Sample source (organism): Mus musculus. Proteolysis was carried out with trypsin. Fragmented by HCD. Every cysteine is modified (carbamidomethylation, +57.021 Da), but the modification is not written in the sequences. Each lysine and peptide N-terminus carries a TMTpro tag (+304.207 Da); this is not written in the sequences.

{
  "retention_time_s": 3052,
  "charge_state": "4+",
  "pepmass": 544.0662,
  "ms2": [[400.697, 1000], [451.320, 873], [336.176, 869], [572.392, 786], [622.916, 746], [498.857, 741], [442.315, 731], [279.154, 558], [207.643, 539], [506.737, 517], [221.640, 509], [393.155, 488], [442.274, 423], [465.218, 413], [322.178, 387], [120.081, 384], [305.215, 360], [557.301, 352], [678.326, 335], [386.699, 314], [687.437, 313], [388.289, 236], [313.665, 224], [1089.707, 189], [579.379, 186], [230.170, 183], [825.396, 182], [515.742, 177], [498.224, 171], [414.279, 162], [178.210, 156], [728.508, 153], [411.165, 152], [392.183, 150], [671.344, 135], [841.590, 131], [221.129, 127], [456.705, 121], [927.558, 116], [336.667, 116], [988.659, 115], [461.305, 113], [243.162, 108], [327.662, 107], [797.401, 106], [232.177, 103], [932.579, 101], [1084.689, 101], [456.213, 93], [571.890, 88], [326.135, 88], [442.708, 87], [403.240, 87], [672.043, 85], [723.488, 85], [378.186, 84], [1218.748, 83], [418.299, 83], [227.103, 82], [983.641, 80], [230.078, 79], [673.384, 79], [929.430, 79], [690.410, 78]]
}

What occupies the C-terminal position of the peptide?
It is lysine (K).

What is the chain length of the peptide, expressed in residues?
Residues: 10.

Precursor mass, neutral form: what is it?
Neutral mass: 2172.236 Da; formula: (m/z − 1.00728) × 4.

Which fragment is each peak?
451.320 y1 +K
442.315 y2++ +K
498.857 y3++ +L
572.392 y4++ +F
622.916 y5++ +T
687.437 y6++ +E
442.274 b1 +H
221.640 b1++
557.301 b2 +D
279.154 b2++
671.344 b3 +N
336.176 b3++
400.697 b4++ +E
929.430 b5 +E
465.218 b5++
515.742 b6++ +T
327.662 b3-NH3++
392.183 b4-NH3++
456.213 b5-H2O++
456.705 b5-NH3++
506.737 b6-H2O++
414.279 a1
230.078 int DN
120.081 imm F
305.215 intact tag

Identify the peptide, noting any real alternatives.
HDNEETFLKK (99%)

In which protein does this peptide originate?
Albumin (ALB, P02768, Homo sapiens), residues 152 to 161.

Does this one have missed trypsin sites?
Missed sites: 1, after K9.